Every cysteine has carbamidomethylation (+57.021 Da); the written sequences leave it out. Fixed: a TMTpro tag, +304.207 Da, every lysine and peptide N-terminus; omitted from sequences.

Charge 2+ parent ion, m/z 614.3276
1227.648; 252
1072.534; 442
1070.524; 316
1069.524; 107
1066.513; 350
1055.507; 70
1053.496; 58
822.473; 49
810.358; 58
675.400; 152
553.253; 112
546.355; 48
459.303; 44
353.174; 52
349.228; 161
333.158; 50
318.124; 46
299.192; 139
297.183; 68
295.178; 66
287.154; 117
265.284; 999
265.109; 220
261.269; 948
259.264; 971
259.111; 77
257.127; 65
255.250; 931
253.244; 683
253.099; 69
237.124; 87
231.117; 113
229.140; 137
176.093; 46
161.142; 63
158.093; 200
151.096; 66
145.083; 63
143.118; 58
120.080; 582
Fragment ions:
553.253	y4
810.358	y6
546.355	b2
675.400	b3
822.473	b4
158.093	y1-NH3
318.124	y2-NH3
1227.648	precursor
120.080	imm. F
Putative peptide: LQEFACR, 0.90
Modified residues: only the fixed ones; Intensity explained: 16%; Bonds covered: 4 of 6; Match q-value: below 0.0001; Order not fixed by the main ion series: A5-R7

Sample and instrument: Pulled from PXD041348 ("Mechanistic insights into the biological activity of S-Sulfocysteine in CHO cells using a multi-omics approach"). Biological source: Cricetulus griseus. Conditions of this sample: run type: fraction series; strain: CHO-K1 GS; material: cells; extract: tryptic peptides, high pH reversed-phase fraction; fraction: fraction 3. Digestion: trypsin. The instrument used was timsTOF Pro.